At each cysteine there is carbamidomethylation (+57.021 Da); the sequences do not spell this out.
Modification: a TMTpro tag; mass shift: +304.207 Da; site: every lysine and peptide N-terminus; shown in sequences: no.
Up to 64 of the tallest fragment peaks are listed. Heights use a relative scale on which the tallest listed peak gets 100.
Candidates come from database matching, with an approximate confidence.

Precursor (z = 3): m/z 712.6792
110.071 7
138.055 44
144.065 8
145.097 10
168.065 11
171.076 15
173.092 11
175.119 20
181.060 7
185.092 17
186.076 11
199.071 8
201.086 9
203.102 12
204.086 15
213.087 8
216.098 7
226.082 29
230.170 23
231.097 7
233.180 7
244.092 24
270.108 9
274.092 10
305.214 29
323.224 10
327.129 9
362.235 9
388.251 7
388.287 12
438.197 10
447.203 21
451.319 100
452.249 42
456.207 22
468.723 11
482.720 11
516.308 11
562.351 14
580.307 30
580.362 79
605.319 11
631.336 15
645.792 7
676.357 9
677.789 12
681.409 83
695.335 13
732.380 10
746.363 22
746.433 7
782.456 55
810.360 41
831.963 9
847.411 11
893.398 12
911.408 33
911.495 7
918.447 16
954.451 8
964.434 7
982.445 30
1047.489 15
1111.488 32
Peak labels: y1 +K 451.319, y2 +E 580.362, y3 +T 681.409, y4 +T 782.456, y5 +E 911.495, b1 +M(ox) 452.249, b2 +Q 580.307, b3 +N(deam) 695.335, b4 +D 810.360, b5 +T 911.408, b6 +A 982.445, b7 +E 1111.488, y2-H2O 562.351, b2-CH4SO 516.308, b3-CH4SO 631.336, b4-CH4SO 746.363, b5-CH4SO 847.411, b5-H2O 893.398, b6-CH4SO 918.447, b6-H2O 964.434, b7-CH4SO 1047.489, a6 954.451, TA-CO internal 145.097, TA internal 173.092, TT-H2O internal 185.092, AE internal 201.086, TT internal 203.102, ET-H2O internal 213.087, QN(deam)-CO internal 216.098, ET internal 231.097, QN(deam) internal 244.092, intact tag 305.214
Peptide matches:
1) M(ox)QN(deam)DTAENETTEK 0.95
Mods: oxidation on M1 and deamidation on N3; Formula: C74[13C]14H144N18[15N]4O36S; Monoisotopic mass: 2135.0185 Da; Source protein: Caldesmon (CALD1, Q05682); Protein's organism: Homo sapiens; Residues whose order the peaks leave open: none

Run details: Sample source (organism): Homo sapiens. Proteins were digested with trypsin. Instrument: Orbitrap Exploris 480; fragmentation: HCD.